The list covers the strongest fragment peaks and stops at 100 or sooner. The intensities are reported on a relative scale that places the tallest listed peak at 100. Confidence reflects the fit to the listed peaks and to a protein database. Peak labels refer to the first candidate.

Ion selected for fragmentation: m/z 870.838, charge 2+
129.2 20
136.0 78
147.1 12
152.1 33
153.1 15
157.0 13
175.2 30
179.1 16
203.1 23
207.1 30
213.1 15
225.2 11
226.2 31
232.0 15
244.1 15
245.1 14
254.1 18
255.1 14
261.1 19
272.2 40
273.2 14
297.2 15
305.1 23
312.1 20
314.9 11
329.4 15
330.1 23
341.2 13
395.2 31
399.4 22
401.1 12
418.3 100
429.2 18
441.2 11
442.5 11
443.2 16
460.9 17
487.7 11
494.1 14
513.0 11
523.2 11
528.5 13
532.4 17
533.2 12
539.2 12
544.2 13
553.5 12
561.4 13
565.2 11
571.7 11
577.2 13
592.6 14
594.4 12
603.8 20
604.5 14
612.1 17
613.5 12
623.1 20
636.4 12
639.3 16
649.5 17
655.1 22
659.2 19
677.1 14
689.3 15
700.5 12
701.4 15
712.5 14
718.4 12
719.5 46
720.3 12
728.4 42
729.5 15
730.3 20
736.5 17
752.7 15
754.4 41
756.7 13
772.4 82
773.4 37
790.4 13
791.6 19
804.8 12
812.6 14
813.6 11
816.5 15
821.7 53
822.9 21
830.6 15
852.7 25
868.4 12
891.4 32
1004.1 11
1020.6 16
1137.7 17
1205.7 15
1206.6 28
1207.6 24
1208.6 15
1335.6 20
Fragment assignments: 175.2: y1 +R, 418.3: y4 +VGS, 719.5: y7 +VSD, 891.4: y9 +GD, 1020.6: y10 +E, 1206.6: y12 +GE, 603.8: y12^2, 1335.6: y13 +E, 305.1: b2 +HS(ph), 701.4: y7-H2O, 207.1: b2-H3PO4, 821.7: p-H3PO4^2, 720.3: y7 isotope, 1207.6: y12 isotope
First choice: HS(ph)TEGEEGDVSDVGSR
Posterior probability: 70%
Alternatives: HST(ph)EGEEGDVSDVGSR (confidence 30%)
Localization is not certain.

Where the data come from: Organism: Mus musculus. Instrument used: Orbitrap Fusion Lumos. Expect fragment mass errors of up to 0.5 m/z.